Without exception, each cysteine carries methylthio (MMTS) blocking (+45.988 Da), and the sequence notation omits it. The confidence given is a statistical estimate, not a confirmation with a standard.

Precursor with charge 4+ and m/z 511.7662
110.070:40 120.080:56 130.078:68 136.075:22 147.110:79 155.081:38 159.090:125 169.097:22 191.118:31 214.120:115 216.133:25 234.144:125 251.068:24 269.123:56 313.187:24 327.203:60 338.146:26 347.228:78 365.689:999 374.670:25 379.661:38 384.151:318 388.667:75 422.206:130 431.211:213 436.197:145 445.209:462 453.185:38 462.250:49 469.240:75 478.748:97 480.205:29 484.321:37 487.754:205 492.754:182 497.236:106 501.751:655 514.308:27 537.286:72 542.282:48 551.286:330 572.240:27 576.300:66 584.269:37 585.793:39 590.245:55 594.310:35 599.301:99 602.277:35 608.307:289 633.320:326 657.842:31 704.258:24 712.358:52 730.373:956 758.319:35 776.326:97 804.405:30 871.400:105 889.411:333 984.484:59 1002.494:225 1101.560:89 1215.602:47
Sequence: EWHHWLIVNVPGNDISK
Estimated confidence: 99%
Formula: C95H138N26O25 | Calculated monoisotopic mass: 2043.0326 Da | Bond coverage: 12 of 16 | Precursor neutral mass: 2043.036 Da | Residues the ladder does not order: E1-H3, N13-D14, S16-K17
Fragment matches: Imm-H (110.07), int(PG) (155.08), Imm-W (159.09), int(VN) (214.12), y2-H2O (216.13), y2 (234.14), int(PGN) (269.12), int(VNV) (313.19), int(IVN) (327.20), y3 (347.23), y7 2+ (365.69), b5-H2O 2+ (379.66), int(PGND) (384.15), b5 2+ (388.67), b6 2+ (445.21), b3 (453.19), int(PGNDI) (497.24), b7 2+ (501.75), b8-H2O 2+ (542.28), b8 2+ (551.29), b4-H2O (572.24), y5 (576.30), int(PGNDIS) (584.27), b4 (590.25), b9-H2O 2+ (599.30), b9 2+ (608.31), y6 (633.32), b10 2+ (657.84), y7-H2O (712.36), y7 (730.37), b5-H2O (758.32), b5 (776.33), b6-H2O (871.40), b6 (889.41), b7-H2O (984.48), b7 (1002.49), b8 (1101.56), b9 (1215.60)

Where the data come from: In terms of species, the sample is from Heligmosomoides polygyrus bakeri. Proteins were digested with trypsin. Acquisition instrument: LTQ Orbitrap Elite.